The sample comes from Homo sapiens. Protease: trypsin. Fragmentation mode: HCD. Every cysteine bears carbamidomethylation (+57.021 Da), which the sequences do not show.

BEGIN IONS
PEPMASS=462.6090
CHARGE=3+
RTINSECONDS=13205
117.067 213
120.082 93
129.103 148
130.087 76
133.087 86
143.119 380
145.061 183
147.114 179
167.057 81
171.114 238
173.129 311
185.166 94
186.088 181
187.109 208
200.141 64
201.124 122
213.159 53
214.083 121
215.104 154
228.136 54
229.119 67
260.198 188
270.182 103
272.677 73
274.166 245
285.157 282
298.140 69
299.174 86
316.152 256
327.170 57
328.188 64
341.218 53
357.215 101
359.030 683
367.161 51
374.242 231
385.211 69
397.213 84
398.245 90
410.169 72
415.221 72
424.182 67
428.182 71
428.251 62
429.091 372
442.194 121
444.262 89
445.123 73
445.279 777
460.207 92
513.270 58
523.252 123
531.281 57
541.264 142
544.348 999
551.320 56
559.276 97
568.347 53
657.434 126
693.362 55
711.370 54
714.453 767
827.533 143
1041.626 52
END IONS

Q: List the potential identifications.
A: GSSIDVLGIVANLK, probability 99%

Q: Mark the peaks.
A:
544.348  y5
445.279  y4
714.453  y7
143.119  int. LG-CO
173.129  int. SI-CO
285.157  int. VAN
316.152  int. SID
171.114  int. LG
374.242  y3
117.067  a2
187.109  int. DV-CO
260.198  y2
145.061  b2
186.088  int. AN
147.114  y1
215.104  int. DV
129.103  y1-H2O
827.533  y8
541.264  b6-H2O
657.434  y6
201.124  int. SI
214.083  b3-H2O
442.194  b5-H2O
270.182  int. VLG
357.215  y3-NH3
559.276  b6
185.166  int. VL-CO
460.207  b5
398.245  int. IVAN
299.174  int. ANL
130.087  y1-NH3
272.677  y5 2+
415.221  int. SIDV
298.140  int. SID-H2O
385.211  int. DVLG
229.119  int. ID
328.188  int. IDV
200.141  int. NL-CO
428.251  y4-NH3
327.170  b4-H2O
531.281  a6
711.370  b8-H2O
228.136  int. NL
341.218  int. GIVA
213.159  int. VL
1041.626  y10

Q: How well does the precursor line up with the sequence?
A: Calculated m/z: 462.6048; error: +9.1 ppm.

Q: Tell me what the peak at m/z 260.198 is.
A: For m/z 260.198, the assignment is y2: the last 2 residues (LK), charge 1+.